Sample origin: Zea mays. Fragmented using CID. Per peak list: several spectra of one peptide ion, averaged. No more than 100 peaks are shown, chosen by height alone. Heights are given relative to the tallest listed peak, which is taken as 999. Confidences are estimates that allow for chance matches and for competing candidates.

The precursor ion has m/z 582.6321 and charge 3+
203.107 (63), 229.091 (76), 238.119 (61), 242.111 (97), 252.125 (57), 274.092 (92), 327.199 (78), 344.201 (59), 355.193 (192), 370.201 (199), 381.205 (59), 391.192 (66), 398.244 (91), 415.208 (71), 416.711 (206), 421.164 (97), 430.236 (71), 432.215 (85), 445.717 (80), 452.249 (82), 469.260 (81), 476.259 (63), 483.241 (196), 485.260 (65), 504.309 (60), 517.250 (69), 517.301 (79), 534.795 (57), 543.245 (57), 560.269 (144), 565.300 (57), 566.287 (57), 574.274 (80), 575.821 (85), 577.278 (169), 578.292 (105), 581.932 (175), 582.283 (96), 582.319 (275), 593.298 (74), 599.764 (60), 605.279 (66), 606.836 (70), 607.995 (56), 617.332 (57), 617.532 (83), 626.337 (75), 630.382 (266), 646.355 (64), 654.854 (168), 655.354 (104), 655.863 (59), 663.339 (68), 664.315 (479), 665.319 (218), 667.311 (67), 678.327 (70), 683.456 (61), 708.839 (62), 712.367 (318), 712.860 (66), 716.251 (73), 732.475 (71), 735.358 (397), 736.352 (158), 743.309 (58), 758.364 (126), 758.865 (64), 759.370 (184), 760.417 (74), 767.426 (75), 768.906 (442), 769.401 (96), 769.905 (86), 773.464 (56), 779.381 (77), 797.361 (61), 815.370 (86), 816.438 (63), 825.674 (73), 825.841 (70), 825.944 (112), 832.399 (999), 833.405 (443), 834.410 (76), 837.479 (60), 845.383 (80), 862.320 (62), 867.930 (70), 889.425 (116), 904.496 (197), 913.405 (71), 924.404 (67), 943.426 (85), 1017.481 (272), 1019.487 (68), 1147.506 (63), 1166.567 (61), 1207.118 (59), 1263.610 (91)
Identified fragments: y5+ 577.278; y6+ 664.315; y7+ 735.358; y8+ 832.399; y8++ 416.711; y10+ 1017.481; y12+ 1263.610; b3+ 242.111; b4+ 355.193; b5+ 483.241; y3-NH3+ 344.201; y5-NH3+ 560.269; y8-NH3+ 815.370; y9-NH3+ 943.426; y11-NH3+ 1147.506; y11-NH3++ 574.274; b6-NH3+ 565.300; b7-NH3+ 712.367; a4+ 327.199; int. AGLQ 370.201; int. QVFG 432.215; y6+ isotope 665.319; y7+ isotope 736.352; y8+ isotope 833.405; y8+ 2nd isotope 834.410
Possible peptides:
#1 (ac)-AAGLQVFGQPASTDVSR 0.99
Modifications: acetylation on the N-terminus | Elemental formula: C75H120N22O26 | Bond coverage: 8 of 16 | Stretches of unproven order: A1-G3, V6-F7, G8-Q9, T13-R17